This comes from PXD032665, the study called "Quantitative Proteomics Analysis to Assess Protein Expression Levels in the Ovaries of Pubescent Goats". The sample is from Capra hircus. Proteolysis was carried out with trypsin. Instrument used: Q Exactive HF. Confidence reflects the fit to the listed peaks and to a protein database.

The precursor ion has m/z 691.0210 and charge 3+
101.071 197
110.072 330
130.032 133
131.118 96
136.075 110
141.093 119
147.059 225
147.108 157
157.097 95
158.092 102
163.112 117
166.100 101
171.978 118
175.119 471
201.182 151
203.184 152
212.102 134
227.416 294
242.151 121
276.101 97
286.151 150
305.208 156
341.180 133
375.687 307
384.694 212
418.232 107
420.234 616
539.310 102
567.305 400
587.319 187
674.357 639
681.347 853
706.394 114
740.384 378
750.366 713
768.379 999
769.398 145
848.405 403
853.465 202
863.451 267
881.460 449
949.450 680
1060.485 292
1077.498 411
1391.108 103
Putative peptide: (+304.21)-DFNSIIQTC(+71.04)SGNIQR (highly likely, 90%)
Chemical formula: C80[13C]7H143N26[15N]O29S; Calculated monoisotopic mass: 2070.0471 Da; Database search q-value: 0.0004
Peak annotations:
101.071	Imm-Q
158.092	y1-NH3
175.119	y1
242.151	int. IQ
276.101	int. TC(+71.04)
286.151	y2-NH3
420.234	b1
539.310	a2
567.305	b2
587.319	y5
674.357	y6
681.347	b3
740.384	a4
750.366	b4-H2O
768.379	b4
848.405	y7
853.465	a5
863.451	b5-H2O
881.460	b5
949.450	y8
1060.485	y9-NH3
1077.498	y9